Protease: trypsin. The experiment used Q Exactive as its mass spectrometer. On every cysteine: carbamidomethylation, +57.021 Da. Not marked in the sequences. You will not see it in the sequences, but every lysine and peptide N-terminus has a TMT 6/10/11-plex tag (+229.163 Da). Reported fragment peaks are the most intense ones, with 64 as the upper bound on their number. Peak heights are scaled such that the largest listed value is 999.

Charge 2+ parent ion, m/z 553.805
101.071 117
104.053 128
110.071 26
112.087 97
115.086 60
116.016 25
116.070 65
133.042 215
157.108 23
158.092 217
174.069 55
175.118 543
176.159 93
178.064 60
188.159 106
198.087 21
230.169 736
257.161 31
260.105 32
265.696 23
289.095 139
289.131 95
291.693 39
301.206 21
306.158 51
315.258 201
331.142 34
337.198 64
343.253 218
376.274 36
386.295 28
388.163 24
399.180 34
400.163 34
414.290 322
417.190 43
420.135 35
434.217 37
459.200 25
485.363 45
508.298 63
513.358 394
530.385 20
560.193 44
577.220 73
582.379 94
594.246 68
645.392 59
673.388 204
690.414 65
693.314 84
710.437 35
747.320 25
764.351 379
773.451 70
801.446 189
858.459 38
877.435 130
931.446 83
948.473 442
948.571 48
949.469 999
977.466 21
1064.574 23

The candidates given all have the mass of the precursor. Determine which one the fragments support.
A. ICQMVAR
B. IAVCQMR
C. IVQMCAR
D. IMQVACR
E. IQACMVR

Choose B, IAVCQMR. The matched b and y ions number 3 for A, 11 for B, 3 for C, 3 for D and 3 for E.

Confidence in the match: 0.99
Annotation: 230.17 is whole tag | 175.12 is y1 | 513.36 is b3 | 764.35 is y6 | 414.29 is b2 | 343.25 is b1 | 158.09 is y1-17 | 133.04 is C(cam) immonium | 673.39 is b4 | 315.26 is a1 | 801.45 is b5 | 289.10 is internal CQ | 104.05 is M immonium | 101.07 is Q immonium | 112.09 is R-17 immonium | 289.13 is y2-17 | 693.31 is y5 | 577.22 is y4-17 | 773.45 is a5 | 594.25 is y4 | 645.39 is a4 | 306.16 is y2 | 485.36 is a3 | 417.19 is y3-17 | 434.22 is y3 | 420.14 is internal CQM | 331.14 is internal AVC | 260.11 is internal VC | 386.30 is a2 | 747.32 is y6-17 | 459.20 is internal AVCQ | 388.16 is internal VCQ | 157.11 is y1-18